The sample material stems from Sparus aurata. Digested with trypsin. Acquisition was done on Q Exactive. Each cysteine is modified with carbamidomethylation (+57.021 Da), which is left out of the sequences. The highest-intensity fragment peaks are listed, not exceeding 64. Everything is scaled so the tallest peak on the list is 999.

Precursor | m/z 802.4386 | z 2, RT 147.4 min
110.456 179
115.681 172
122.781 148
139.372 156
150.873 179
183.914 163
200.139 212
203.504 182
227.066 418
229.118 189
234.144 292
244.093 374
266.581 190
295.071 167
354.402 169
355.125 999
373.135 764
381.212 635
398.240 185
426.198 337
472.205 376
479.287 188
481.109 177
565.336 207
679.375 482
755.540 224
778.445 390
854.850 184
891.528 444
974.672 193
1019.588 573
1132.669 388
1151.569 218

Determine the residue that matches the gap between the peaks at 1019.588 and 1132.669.
The gap is 113.081, which matches leucine or isoleucine (L/I), residue mass 113.084.

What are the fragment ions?
mz,ion
227.07,b2-H2O
234.14,y2
244.09,internal DQ
355.13,b3-H2O
373.14,b3
381.21,y3
398.24,internal LVNA
472.21,b4
565.34,y5
679.38,y6
778.45,y7
891.53,y8
1019.59,y9
1132.67,y10

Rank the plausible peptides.
EDQVIQLVNAIFSK
Conf.: 99%

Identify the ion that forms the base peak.
The m/z 355.125 peak is b3-H2O, meaning the first 3 residues (EDQ), charge 1+ after loss of water.

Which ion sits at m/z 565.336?
The ion observed at m/z 565.336 is y5. It represents the last 5 residues (AIFSK), charge 1+.